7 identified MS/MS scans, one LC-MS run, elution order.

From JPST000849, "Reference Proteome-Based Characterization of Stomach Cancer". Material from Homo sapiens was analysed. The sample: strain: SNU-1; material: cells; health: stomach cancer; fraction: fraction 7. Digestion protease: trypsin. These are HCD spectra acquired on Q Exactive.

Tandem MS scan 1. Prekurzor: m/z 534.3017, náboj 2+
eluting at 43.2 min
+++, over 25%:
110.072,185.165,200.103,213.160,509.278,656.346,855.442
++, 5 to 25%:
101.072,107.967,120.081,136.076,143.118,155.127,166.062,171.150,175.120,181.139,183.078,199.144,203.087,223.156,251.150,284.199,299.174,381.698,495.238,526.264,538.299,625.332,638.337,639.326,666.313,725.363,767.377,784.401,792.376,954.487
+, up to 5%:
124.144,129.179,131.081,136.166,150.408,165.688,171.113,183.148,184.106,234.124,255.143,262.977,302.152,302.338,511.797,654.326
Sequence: LVAQFPSSGR(+6.02) (99%)
Interpreted peaks:
ion	m/z
Imm-Q	101.072
Imm-F	120.081
VA-28 internal	143.118
VA internal	171.113
y1	181.139
a2	185.165
AQ internal	200.103
b2	213.160
y5(2+)	255.143
b3	284.199
VAQ internal	299.174
y5	509.278
y6-18	638.337
y6-17	639.326
y6	656.346
y7-17	767.377
y7	784.401
y8	855.442

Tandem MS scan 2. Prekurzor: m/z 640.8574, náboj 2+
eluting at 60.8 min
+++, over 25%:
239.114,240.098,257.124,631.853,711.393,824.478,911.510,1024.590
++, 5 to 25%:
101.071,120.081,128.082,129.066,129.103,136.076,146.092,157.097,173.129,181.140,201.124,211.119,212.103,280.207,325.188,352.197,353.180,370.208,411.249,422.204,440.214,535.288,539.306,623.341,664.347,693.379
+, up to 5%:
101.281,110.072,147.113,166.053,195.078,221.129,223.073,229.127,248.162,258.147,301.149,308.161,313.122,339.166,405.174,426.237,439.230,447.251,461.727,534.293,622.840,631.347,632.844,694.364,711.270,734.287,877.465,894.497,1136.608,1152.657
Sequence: QQISLATQMVR(+6.02) (99%)
Interpreted peaks:
ion	m/z
a1	101.071
IS-28 internal	173.129
y1	181.140
IS internal	201.124
a2	229.127
b2-18	239.114
b2-17	240.098
b2	257.124
y2	280.207
ATQ internal	301.149
b3-18	352.197
b3-17	353.180
b3	370.208
y3	411.249
b4-18	439.230
b4-17	440.214
y8-18(2+)	447.251
y4	539.306
precursor-18(2+)	631.853
y6-18	693.379
y6-17	694.364
y6	711.393
y7	824.478
y8	911.510
y9	1024.590
y10	1152.657

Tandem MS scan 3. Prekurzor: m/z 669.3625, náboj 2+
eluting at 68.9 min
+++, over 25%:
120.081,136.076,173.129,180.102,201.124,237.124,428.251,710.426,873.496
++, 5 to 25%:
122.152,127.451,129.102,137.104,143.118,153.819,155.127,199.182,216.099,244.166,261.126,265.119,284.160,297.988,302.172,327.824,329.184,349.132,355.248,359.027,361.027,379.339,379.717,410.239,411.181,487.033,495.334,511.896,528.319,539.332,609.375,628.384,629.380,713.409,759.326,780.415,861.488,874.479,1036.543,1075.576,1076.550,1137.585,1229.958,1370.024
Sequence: SLTYYTNLQVK(+8.01) (99%)
Interpreted peaks:
ion	m/z
Imm-Y	136.076
y1	155.127
a2	173.129
b2	201.124
TN internal	216.099
TY-28 internal	237.124
TY internal	265.119
b3-18	284.160
b3	302.172
y7-18(2+)	428.251
y4	495.334
y5	609.375
y6	710.426
y7	873.496
y8	1036.543
y9	1137.585

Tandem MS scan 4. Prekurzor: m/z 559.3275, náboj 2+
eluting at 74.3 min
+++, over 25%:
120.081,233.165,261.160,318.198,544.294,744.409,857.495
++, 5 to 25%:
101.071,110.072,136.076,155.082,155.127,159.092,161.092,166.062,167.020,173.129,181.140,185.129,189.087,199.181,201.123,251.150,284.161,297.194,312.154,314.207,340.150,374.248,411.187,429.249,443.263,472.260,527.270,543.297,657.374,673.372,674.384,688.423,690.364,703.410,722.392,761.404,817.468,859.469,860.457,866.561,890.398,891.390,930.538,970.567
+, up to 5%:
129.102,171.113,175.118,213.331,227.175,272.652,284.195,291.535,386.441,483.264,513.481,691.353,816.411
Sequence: FLLSLPEHR(+6.02) (99%)
Interpreted peaks:
ion	m/z
Imm-H	110.072
Imm-F	120.081
LS-28 internal	173.129
y1	181.140
LL-28 internal	199.181
LS internal	201.123
LL internal	227.175
a2	233.165
b2	261.160
y4(2+)	272.652
LLS internal	314.207
y2	318.198
b3	374.248
y7(2+)	429.249
b4-18	443.263
y4-17	527.270
y4	544.294
y5	657.374
y6	744.409
y7	857.495

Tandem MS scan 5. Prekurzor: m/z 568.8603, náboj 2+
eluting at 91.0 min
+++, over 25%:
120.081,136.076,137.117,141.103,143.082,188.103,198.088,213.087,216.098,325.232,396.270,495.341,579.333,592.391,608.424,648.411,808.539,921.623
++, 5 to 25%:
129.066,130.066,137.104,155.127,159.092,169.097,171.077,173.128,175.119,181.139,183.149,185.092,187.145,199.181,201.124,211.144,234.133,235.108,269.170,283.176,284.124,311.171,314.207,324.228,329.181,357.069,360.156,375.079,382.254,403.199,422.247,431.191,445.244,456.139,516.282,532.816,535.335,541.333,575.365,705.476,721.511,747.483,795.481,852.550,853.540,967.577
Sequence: NTISLLVAGLK(+8.01) (99%)
Interpreted peaks:
ion	m/z
y1-18	137.117
y1	155.127
a2	188.103
b2-18	198.088
b2	216.098
b3-18	311.171
ISL internal	314.207
y3	325.232
b3	329.181
y4	396.270
y5	495.341
y6	608.424
y7	721.511
y8	808.539
y9	921.623

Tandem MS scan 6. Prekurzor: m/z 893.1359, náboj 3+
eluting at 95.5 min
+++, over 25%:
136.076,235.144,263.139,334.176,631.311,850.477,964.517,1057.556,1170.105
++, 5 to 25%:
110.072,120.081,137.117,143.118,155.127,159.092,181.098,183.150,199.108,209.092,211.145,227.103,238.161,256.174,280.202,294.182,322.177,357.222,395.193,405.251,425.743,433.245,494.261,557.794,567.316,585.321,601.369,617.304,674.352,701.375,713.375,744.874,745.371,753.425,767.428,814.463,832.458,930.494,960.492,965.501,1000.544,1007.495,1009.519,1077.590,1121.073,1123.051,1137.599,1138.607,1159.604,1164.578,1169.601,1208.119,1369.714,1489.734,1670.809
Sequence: EPLPPIQQHIWNM(+15.99)LNPPAEVTTK(+8.01) (90%)
Interpreted peaks:
ion	m/z
Imm-H	110.072
y1-18	137.117
y1	155.127
Imm-W	159.092
a2	199.108
b2-18	209.092
b2	227.103
y2-18	238.161
y2	256.174
b3-18	322.177
y3	357.222
PPAE internal	395.193
PLPP internal	405.251
y8(2+)	425.743
PPAEV internal	494.261
y5-18	567.316
PPIQQH internal	701.375
y7	753.425
y8-18	832.458
y8	850.477
y9	964.517
y17-17(2+)	1007.495
y10	1077.590
y19(2+)	1121.073
y20(2+)	1169.601
y20(2+) iso1	1170.105

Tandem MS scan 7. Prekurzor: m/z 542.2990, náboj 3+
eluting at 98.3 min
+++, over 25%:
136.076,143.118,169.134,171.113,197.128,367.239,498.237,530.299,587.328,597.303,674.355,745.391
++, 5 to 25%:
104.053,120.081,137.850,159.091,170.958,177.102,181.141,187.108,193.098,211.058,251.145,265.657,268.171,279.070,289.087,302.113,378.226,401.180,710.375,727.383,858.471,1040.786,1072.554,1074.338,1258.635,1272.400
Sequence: AVPVWDVLASGYVSR(+6.02) (99%)
Interpreted peaks:
ion	m/z
Imm-Y	136.076
a2	143.118
Imm-W	159.091
VP-28 internal	169.134
b2	171.113
y1	181.141
VS internal	187.108
VP internal	197.128
y2-17	251.145
y4(2+)	265.657
y2	268.171
WD internal	302.113
b4	367.239
VWD internal	401.180
PVWD internal	498.237
y4	530.299
y5	587.328
PVWDV internal	597.303
y6	674.355
y7-18	727.383
y7	745.391
y8	858.471
y10	1072.554
b12	1258.635